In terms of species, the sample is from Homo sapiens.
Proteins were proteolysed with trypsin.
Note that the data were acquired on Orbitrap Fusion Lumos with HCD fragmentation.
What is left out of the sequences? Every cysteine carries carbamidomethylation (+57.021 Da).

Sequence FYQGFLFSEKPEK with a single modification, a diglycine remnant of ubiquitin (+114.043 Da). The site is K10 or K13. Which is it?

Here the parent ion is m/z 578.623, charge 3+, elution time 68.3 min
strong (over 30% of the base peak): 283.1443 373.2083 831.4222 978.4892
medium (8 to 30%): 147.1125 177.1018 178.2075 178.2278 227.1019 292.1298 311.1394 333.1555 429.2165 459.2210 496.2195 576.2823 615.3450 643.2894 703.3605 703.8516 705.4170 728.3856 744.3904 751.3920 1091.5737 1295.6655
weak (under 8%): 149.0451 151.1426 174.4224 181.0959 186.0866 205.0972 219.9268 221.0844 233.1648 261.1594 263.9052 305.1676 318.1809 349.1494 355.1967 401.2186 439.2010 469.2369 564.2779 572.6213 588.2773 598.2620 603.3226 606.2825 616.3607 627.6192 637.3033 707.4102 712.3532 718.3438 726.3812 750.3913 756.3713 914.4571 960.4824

With the modification on K10 there is a fit to y1 at 147.1125 and y3 at 373.2083; with it on K13 there is not. The peptide is FYQGFLFSEK(gg)PEK, with the modification on K10.

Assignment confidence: 99%
Peak identities:
147.1125: y1
373.2083: y3
615.3450: y4
744.3904: y5
831.4222: y6
978.4892: y7
1091.5737: y8
1295.6655: y10
311.1394: b2
439.2010: b3
496.2195: b4
643.2894: b5
756.3713: b6
355.1967: y3-18
726.3812: y5-18
960.4824: y7-18
703.3605: y11-18^2
703.8516: y11-17^2
283.1443: a2
572.6213: precursor-18^3
177.1018: int GF-28
186.0866: int QG
205.0972: int GF
227.1019: int PE
233.1648: int FL-28
261.1594: int FL
292.1298: int YQ
318.1809: int GFL
333.1555: int QGF
349.1494: int YQG
459.2210: int SEK(gg)